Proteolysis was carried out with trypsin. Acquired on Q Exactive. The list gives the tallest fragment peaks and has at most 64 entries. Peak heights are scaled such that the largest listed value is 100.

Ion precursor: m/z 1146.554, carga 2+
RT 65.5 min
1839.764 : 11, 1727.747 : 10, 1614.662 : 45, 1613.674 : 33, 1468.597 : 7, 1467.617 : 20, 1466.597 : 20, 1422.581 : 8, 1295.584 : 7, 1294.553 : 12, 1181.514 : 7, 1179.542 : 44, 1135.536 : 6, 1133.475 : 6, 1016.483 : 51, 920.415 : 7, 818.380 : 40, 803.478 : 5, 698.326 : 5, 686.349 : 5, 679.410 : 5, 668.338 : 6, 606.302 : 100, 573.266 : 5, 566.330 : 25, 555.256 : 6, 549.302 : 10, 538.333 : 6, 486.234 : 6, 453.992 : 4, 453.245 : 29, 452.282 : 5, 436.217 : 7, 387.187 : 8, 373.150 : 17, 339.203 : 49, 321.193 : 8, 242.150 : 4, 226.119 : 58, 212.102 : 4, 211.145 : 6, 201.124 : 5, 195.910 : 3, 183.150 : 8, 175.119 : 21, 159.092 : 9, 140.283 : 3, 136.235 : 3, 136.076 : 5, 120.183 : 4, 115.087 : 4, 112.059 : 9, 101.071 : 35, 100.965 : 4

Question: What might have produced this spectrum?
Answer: LPQLNIFGDDYPTPDGTC(+57.02)IR, almost certain

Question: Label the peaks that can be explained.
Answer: 606.302 y5, 226.119 internal PQ, 1016.483 y9, 339.203 b3, 1179.542 y10, 818.380 y7, 101.071 Q immonium, 1613.674 y14, 453.245 internal PQLN, 566.330 b5, 175.119 y1, 1466.597 y13, 1294.553 y11, 549.302 b5-NH3, 183.150 a2, 321.193 b3-H2O, 538.333 a5, 211.145 b2, 679.410 b6, 452.282 b4, 136.076 Y immonium, 242.150 internal QL

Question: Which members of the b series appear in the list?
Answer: b2, b3, b4, b5 and b6.

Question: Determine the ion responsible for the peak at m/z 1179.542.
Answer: m/z 1179.542 is due to y10, that is, the last 10 residues (YPTPDGTCIR), charge 1+.

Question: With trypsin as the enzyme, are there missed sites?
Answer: Count: 0.